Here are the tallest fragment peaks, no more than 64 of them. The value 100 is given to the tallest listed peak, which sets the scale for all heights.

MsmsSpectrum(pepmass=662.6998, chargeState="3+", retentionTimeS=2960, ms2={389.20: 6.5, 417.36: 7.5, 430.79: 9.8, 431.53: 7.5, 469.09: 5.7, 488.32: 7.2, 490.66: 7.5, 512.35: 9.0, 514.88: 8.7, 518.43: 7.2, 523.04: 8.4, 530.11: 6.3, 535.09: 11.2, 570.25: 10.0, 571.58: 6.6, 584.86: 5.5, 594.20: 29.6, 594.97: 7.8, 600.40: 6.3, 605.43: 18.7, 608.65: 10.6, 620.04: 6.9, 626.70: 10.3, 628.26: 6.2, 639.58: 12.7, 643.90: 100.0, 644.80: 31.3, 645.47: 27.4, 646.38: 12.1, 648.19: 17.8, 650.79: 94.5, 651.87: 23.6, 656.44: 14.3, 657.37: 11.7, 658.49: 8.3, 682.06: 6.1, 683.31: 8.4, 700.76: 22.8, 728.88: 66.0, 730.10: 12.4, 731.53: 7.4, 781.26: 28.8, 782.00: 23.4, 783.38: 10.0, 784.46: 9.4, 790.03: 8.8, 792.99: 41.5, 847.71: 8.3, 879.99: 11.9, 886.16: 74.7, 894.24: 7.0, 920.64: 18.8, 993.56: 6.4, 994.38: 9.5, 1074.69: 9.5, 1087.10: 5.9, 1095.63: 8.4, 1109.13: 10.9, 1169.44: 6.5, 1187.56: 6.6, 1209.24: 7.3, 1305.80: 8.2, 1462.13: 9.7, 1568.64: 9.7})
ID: QSGEQGIVLVDTIKELTR
Confidence: 99%
Modifications: none
Theoretical neutral mass: 1985.0793 Da
Matched intensity: 48%
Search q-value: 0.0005
Source protein: Divergent PAP2 family protein (C8U37_112115, A0A2T5IJ36)
Protein positions: 92-109
Taxon: Trichococcus patagoniensis
Ions assigned:
| m/z | ion |
|---|---|
| 389.20 | y3 |
| 518.43 | y4 |
| 430.79 | y7²⁺ |
| 488.32 | y8²⁺ |
| 1074.69 | y9 |
| 1187.56 | y10 |
| 594.20 | y10²⁺ |
| 643.90 | y11²⁺ |
| 700.76 | y12²⁺ |
| 728.88 | y13²⁺ |
| 792.99 | y14²⁺ |
| 886.16 | y16²⁺ |
| 620.04 | y17³⁺ |
| 530.11 | b5 |
| 628.26 | y5-H2O |
| 920.64 | y17-H2O²⁺ |
| 512.35 | b5-H2O |
| 570.25 | b6-NH3 |
| 683.31 | b7-NH3 |
| 781.26 | b8-H2O |
| 993.56 | b10-H2O |
| 605.43 | b12-H2O²⁺ |

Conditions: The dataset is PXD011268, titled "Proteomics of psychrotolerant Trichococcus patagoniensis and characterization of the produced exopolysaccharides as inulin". Sample from Trichococcus patagoniensis. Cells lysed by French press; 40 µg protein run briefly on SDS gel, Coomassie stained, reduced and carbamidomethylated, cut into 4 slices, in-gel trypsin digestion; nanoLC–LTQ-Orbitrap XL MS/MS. Experimental condition: strain: DSM 18806T; material: cells; treatment: growth at 30 °C; extract: French press lysate, in-gel tryptic digest; fraction: gel slice d. Cleavage enzyme: trypsin. MS/MS fragmentation: CID. Fragment m/z values are accurate only to about 0.5.